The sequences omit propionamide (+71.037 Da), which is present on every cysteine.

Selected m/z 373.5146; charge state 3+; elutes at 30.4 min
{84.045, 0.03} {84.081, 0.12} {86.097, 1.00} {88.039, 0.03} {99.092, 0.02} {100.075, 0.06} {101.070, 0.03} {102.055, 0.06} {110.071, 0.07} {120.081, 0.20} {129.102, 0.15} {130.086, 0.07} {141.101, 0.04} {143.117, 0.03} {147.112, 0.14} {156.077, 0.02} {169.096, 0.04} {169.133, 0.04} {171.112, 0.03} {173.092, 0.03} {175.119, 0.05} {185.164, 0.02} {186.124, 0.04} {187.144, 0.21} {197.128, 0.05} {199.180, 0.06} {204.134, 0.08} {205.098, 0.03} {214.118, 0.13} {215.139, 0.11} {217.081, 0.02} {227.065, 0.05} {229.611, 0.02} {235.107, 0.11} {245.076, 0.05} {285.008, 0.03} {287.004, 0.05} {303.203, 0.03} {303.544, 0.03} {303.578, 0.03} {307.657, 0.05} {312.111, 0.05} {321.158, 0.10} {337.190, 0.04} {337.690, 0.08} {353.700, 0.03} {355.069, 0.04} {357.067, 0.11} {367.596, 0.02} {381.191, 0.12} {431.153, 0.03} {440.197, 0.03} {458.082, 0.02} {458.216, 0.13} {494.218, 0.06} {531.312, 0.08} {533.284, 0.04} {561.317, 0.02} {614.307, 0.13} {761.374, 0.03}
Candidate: IEDFGVHCK (confident)
Mods: only the fixed ones | Formula: C49H75N13O15S | Error: -0.6 ppm | Intensity explained: 61% | Protein: COP9 signalosome complex subunit 5 (COPS5, A0AAA9T0R6) | Protein's organism: Bos taurus
Interpreted peaks: 84.05: imm E-H2O; 84.08: imm K-NH3; 86.10: imm L/I; 88.04: imm D; 102.06: imm E; 110.07: imm H; 120.08: imm F; 129.10: y(1)-H2O; 130.09: y(1)-NH3; 147.11: y(1); 205.10: internal FG; 215.14: a(2); 217.08: internal ED-CO; 227.07: internal ED-H2O; 229.61: y(3)++; 245.08: internal ED; 307.66: y(5)++; 312.11: internal HC; 321.16: y(2); 381.19: y(6)++; 458.22: y(3); 494.22: y(8)-H2O++; 614.31: y(5); 761.37: y(6)

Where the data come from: The sample was taken from Bos taurus. Sample conditions: strain: German Holstein; material: kidney cortex and medulla; medium: total mixed ration, 15% crude protein. Digestion protease: trypsin. Data acquired on Q Exactive HF.